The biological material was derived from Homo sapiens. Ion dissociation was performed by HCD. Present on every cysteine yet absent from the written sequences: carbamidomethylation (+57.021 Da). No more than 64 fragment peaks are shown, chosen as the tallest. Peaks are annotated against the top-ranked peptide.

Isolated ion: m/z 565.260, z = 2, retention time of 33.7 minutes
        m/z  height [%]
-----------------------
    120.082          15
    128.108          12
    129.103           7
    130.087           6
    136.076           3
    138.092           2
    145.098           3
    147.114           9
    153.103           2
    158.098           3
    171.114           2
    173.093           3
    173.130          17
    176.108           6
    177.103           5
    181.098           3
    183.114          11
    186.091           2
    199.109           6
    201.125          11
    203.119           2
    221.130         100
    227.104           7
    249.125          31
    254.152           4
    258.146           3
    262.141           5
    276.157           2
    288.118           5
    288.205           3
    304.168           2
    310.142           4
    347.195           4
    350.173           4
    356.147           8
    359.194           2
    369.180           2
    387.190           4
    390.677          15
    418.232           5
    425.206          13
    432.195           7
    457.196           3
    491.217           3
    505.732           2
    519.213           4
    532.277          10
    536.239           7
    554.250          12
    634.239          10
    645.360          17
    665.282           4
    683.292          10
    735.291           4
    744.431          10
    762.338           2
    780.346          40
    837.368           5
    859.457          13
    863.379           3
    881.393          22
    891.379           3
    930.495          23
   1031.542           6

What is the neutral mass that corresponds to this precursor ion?
1128.505 Da, calculated as (m/z − 1.00728) × 2.

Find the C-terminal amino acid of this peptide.
Lysine (K)

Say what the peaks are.
y1 = 147.114, y2 = 262.141, y3 = 425.206, y4 = 554.250, y5 = 683.292, y6 = 780.346, y6^2 = 390.677, y7 = 881.393, b2 = 249.125, b3 = 350.173, y1-18 = 129.103, y1-17 = 130.087, y4-18 = 536.239, y5-18 = 665.282, y6-18 = 762.338, y7-18 = 863.379, y7-18^2 = 432.195, y8-18^2 = 505.732, a2 = 221.130, int(TP-28) = 171.114, int(TP-18) = 181.098, int(TP) = 199.109, int(PE) = 227.104, int(PEE) = 356.147, int(TPEE) = 457.196, int(PEEY) = 519.213, int(PEEYD) = 634.239, immonium F = 120.082, immonium Y = 136.076

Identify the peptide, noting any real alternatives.
TFTPEEYDK, confident

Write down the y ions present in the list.
y1, y2, y3, y4, y5, y6 and y7.

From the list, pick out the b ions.
b2 and b3.